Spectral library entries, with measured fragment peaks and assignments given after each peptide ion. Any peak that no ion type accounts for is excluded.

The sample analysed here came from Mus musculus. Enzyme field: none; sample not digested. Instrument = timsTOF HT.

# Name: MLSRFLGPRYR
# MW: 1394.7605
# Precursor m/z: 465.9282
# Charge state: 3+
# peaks
217.134|106 a2
245.129|31 b2
324.680|29 y5++
338.179|76 y2
381.224|76 y6++
384.550|38 y9+++
454.757|56 y7++
459.921|37 p-H2O+++
460.256|153 p-NH3+++
477.260|41 y3-NH3
504.287|54 int. LSRF
524.297|84 y8-NH3++
529.796|69 b9++
532.805|42 y8++
567.816|999 y9-NH3++
574.313|45 y4-NH3
576.324|204 y9++
624.355|943 y10-NH3++
631.333|349 y5-NH3
648.359|90 y5
744.418|43 y6-NH3
891.490|53 y7-NH3
Chance of being right: 99%

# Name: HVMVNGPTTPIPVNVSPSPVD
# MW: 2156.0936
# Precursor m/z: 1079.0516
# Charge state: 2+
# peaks
312.153|46 y3-H2O
330.163|434 y3
496.235|108 y5-H2O
514.250|999 y5
581.284|155 b5
601.286|848 y6
638.314|114 b6
778.913|48 b15++
814.395|137 y8
836.402|77 b8
913.473|62 y9
937.453|269 b9
1010.513|554 y10
1070.542|108 p-NH3++
1147.597|242 b11
Chance of being right: 99%

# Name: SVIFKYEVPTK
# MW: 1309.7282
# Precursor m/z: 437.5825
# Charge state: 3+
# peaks
327.201|168 y3-H2O
345.211|999 y3
432.741|319 y7++
444.283|201 y4
506.281|374 y8++
555.311|146 y5-H2O
562.819|259 y9++
573.323|341 y5
736.384|801 y6
849.443|140 b7-H2O
864.486|451 y7
Chance of being right: 99%

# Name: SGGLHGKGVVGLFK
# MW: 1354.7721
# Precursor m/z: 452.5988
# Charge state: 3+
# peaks
202.080|199 b3
294.180|936 y2
313.186|165 int. GVVG
388.216|197 b9-H2O++
397.221|219 b9++
446.752|125 b10++
464.288|999 y4
475.264|108 b11++
475.764|108 b11++ iso1
509.248|138 b6
521.314|829 y10++
563.356|351 y5
577.863|203 y11++
606.361|441 y12++
634.877|632 y13++
637.343|338 b7
666.367|116 a8
694.366|230 b8
719.456|143 y7
793.435|400 b9
904.564|108 y9
1041.615|118 y10
Chance of being right: 99%